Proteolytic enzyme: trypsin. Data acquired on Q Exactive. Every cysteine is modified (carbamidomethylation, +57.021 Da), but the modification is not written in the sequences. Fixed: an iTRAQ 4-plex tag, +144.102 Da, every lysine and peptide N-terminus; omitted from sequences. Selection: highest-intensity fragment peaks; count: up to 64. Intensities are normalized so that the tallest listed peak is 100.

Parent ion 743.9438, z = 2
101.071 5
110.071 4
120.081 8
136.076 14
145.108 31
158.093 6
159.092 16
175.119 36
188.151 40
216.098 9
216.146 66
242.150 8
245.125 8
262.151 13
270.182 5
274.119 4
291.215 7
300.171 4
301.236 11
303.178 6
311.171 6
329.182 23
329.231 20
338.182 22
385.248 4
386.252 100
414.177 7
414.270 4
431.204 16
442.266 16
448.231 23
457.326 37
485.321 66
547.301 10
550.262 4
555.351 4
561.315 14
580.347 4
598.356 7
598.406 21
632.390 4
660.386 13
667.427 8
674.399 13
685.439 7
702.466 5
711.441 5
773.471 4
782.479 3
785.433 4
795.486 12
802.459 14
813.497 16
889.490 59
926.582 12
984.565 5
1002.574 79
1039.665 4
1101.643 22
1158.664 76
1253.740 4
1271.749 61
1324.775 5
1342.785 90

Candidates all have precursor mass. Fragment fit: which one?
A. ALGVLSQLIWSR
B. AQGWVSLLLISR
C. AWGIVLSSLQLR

Candidate A, ALGVLSQLIWSR. Matched b and y ions per candidate: 20 for A, 4 for B and 3 for C.

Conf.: confident
Ion assignments: 386.252 -> b3; 1002.574 -> y8; 1158.664 -> y10; 216.146 -> b1; 485.321 -> b4; 1271.749 -> y11; 889.490 -> y7; 188.151 -> a1; 457.326 -> a4; 175.119 -> y1; 145.108 -> cleaved tag; 448.231 -> y3; 329.182 -> int(LSQ); 1101.643 -> y9; 598.406 -> b5; 329.231 -> b2; 431.204 -> y3-17; 442.266 -> int(LSQL); 813.497 -> b7; 159.092 -> W immonium; 561.315 -> y4; 802.459 -> y6; 674.399 -> y5; 262.151 -> y2; 926.582 -> b8; 795.486 -> b7-18; 301.236 -> a2; 216.098 -> int(SQ); 667.427 -> b6-18; 245.125 -> y2-17; 242.150 -> int(QL); 685.439 -> b6; 158.093 -> y1-17; 311.171 -> int(LSQ-18); 270.182 -> int(LGV); 101.071 -> Q immonium; 984.565 -> y8-18; 274.119 -> int(WS); 785.433 -> y6-17; 1039.665 -> b9; 300.171 -> int(IW); 1253.740 -> y11-18